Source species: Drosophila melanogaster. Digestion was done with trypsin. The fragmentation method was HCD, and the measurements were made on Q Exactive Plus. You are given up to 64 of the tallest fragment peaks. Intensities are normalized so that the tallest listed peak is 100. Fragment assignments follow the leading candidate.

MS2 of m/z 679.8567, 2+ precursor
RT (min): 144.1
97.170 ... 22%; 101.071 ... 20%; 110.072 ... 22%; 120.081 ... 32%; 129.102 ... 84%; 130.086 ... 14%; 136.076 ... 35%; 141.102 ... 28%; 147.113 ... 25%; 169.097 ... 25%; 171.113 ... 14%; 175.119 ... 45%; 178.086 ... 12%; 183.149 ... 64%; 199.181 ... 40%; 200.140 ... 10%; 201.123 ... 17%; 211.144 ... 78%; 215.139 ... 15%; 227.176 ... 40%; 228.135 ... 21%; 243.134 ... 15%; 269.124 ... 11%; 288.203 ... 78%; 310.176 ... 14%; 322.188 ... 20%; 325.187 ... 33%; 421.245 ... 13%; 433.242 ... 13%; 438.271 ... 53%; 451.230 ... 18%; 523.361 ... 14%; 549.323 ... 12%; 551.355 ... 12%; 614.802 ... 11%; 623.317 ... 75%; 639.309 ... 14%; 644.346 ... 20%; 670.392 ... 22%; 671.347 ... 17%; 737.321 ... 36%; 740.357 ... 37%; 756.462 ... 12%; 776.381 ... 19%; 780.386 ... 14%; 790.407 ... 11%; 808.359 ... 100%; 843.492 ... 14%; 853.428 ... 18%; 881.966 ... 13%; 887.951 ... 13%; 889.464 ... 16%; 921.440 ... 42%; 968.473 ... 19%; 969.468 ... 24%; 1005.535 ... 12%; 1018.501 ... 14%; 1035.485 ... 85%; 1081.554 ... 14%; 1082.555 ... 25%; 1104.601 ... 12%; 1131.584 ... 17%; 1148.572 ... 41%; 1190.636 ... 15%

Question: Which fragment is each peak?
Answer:
175.12  y1 +R
322.19  y2 +F
451.23  y3 +E
737.32  y6 +NGD
808.36  y7 +A
921.44  y8 +I
1035.49  y9 +N
1148.57  y10 +L
623.32  y11²⁺ +P
211.14  b2 +LP
438.27  b4 +LN
551.36  b5 +I
614.80  y11-NH3²⁺
421.25  b4-NH3
183.15  a2
523.36  a5
671.35  p-NH3²⁺
200.14  LN-CO internal
228.14  LN internal
325.19  PLN internal
120.08  immonium F

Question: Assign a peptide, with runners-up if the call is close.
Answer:
1. LPLNIANGDEFR: confident
Apparently also in the isolation window: ATNPAAQQAVLDLTSNQYK (3+), giving y1 147.11, y2 310.18, y5 639.31, y6 740.36, y8 968.47, y9 1081.55